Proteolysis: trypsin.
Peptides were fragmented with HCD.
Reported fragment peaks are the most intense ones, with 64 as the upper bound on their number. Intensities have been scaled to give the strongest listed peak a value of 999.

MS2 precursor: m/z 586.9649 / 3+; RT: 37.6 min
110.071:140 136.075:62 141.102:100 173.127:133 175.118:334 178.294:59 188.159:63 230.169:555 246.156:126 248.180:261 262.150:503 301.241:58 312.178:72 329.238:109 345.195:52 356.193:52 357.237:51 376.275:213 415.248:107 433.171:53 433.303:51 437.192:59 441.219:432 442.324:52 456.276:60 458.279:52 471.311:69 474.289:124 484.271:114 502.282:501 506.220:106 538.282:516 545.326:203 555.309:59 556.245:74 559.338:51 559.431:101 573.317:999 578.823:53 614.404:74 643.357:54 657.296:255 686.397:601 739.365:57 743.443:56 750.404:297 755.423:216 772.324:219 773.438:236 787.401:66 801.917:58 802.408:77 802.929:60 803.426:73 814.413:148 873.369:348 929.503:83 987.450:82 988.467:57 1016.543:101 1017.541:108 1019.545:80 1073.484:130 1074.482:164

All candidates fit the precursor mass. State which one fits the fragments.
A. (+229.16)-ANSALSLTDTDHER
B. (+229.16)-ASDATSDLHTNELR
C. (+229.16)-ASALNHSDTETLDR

(+229.16)-ANSALSLTDTDHER, option A. The matched b and y ions number 13 for A, 1 for B and 3 for C.

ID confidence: confident
Ions assigned:
- y1 +R, 175.118
- y3 +HE, 441.219
- y4 +D, 556.245
- y5 +T, 657.296
- y6 +D, 772.324
- y7 +T, 873.369
- y7 2+, 437.192
- y9 +SL, 1073.484
- b2 +(+229.16)-AN, 415.248
- b3 +S, 502.282
- b4 +A, 573.317
- b5 +L, 686.397
- b6 +S, 773.438
- b3-H2O, 484.271
- b4-H2O, 555.309
- b6-H2O, 755.423
- a3, 474.289
- a4, 545.326
- imm(H), 110.071
- intact tag, 230.169
- y9 isotope, 1074.482